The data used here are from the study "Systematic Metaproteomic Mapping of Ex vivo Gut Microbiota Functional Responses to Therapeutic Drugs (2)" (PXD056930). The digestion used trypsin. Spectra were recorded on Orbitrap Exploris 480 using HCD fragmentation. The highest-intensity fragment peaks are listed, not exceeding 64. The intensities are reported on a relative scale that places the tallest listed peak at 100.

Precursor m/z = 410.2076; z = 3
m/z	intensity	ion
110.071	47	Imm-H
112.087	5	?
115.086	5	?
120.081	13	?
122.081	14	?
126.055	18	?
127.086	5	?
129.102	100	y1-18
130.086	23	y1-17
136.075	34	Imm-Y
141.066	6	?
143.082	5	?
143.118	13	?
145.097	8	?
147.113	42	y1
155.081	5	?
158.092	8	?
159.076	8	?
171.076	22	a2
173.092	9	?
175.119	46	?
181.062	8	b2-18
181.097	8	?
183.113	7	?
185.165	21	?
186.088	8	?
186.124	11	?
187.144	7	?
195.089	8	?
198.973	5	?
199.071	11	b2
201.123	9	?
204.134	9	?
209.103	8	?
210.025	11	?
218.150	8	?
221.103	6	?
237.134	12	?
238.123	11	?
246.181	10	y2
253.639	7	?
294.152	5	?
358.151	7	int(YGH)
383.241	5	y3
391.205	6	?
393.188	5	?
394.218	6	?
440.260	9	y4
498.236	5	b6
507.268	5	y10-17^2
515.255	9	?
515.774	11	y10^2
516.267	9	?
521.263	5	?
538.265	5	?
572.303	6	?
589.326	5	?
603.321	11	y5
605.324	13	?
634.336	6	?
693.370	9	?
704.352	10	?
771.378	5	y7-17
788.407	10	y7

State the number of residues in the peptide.
Residue count: 12.

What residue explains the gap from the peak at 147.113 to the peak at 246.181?
The difference is 99.068, which corresponds to valine (V), residue mass 99.068.

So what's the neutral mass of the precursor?
A neutral mass of 1227.601 Da follows from (m/z − 1.00728) × 3.

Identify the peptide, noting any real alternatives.
(-17.03)-QSGGKGQYGHVK
Conf.: 99%
Other possibilities: none

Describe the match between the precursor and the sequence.
The error is +1.1 ppm, given a calculated m/z of 410.2072.